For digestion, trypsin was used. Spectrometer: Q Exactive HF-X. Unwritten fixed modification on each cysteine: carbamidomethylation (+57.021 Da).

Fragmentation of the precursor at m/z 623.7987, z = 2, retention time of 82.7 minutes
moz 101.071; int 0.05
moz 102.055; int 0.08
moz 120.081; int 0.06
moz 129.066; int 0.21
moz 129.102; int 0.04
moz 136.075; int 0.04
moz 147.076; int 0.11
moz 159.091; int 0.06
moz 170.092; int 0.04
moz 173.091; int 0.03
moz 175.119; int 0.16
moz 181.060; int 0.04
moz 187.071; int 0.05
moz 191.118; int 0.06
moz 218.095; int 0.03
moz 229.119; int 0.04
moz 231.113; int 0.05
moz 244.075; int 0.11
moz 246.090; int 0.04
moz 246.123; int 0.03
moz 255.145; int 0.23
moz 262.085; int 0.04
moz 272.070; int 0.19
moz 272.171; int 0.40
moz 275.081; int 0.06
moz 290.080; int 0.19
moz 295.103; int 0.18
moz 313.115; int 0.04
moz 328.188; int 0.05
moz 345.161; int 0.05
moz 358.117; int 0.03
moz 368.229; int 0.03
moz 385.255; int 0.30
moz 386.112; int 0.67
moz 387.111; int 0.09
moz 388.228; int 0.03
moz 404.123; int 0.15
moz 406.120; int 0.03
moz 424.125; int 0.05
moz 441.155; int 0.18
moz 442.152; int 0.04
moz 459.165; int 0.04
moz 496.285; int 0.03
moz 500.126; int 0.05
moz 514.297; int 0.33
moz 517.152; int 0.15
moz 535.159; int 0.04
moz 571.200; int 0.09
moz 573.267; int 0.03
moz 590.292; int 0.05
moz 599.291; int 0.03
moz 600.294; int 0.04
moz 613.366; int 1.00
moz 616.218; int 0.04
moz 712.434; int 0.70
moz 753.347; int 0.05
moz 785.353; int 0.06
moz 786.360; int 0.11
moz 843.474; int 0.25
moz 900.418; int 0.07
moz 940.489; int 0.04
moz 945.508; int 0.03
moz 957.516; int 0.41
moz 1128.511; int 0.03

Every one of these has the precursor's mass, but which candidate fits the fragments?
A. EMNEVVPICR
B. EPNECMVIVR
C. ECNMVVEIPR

C (ECNMVVEIPR). b and y ions matched: 1 for A, 1 for B and 11 for C.

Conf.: firm
Annotation: 175.119: y1, 272.171: y2, 385.255: y3, 514.297: y4, 613.366: y5, 712.434: y6, 843.474: y7, 957.516: y8, 290.080: b2, 404.123: b3, 535.159: b4, 255.145: y2-NH3, 368.229: y3-NH3, 496.285: y4-H2O, 940.489: y8-NH3, 272.070: b2-H2O, 386.112: b3-H2O, 517.152: b4-H2O, 616.218: b5-H2O, 102.055: a1, 262.085: a2, 218.095: NM-CO internal, 229.119: VE internal, 246.090: NM internal, 275.081: CN internal, 328.188: VVE internal, 345.161: NMV internal, 406.120: CNM internal